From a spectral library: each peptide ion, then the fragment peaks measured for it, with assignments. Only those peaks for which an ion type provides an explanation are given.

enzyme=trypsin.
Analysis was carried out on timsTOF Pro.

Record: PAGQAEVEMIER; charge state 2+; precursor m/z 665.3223
326.180 18 a4
354.171 31 b4
417.241 10 y3
552.769 9 y9++
554.251 11 b6
572.766 16 y10-NH3++
625.321 9 a7
653.318 27 b7
656.315 10 prec-H2O++
656.820 15 prec-H2O++ isotope
677.322 55 y5
776.389 52 y6
905.431 70 y7
976.468 100 y8
1161.546 84 y10
1232.574 27 y11
Confidence: confident, 99%

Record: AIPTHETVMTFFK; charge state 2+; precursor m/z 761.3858
294.179 5 y2
441.244 5 y3
542.290 5 y4
570.274 16 y9++
660.318 6 y11-H2O++
660.813 6 y11-NH3++
669.326 100 y11++
752.379 6 prec-H2O++
873.448 3 y7
1002.490 11 y8
1337.652 3 y11
1375.653 3 b12
Confidence: confident, 99%